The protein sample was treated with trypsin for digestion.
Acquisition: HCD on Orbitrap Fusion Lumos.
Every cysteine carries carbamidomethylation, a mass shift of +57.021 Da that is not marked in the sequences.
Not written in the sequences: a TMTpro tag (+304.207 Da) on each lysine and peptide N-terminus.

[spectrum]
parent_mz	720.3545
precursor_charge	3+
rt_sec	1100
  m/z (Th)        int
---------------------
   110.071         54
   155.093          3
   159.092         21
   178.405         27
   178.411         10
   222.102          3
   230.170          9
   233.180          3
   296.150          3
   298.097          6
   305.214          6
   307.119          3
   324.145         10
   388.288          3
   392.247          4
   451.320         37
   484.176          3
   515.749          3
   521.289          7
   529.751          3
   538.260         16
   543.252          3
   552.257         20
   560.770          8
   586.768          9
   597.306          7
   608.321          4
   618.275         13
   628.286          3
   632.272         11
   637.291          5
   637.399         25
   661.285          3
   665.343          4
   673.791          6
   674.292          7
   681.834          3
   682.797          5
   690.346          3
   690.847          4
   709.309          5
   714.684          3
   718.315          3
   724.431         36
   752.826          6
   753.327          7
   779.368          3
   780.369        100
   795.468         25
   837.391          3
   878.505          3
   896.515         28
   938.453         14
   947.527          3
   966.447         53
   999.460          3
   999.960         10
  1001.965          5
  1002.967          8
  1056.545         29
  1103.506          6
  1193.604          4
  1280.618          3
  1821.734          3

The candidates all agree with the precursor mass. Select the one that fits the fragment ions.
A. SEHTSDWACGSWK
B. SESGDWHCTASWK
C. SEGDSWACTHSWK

Answer: B, SESGDWHCTASWK.

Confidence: almost certain
Labelled peaks: 110.07 is Imm-H, 159.09 is Imm-W, 296.15 is internal-WH-28, 298.10 is internal-HC, 305.21 is tag ion, 324.15 is internal-WH, 392.25 is b1, 451.32 is y1, 484.18 is internal-WHC, 521.29 is b2, 543.25 is b7-18^2, 552.26 is b7^2, 597.31 is y7^2, 608.32 is b3, 632.27 is b8^2, 637.40 is y2, 665.34 is b4, 673.79 is b9-18^2, 674.29 is b9-18^2+i, 681.83 is y8-17^2, 682.80 is b9^2, 690.35 is y8^2, 690.85 is y8^2+i, 709.31 is b10-18^2, 714.68 is parent-17^3, 718.32 is b10^2, 724.43 is y3, 752.83 is b11-18^2, 753.33 is b11-18^2+i, 780.37 is b5, 795.47 is y4, 878.51 is y5-18, 896.52 is y5, 938.45 is a6, 966.45 is b6, 1056.55 is y6, 1103.51 is b7, 1193.60 is y7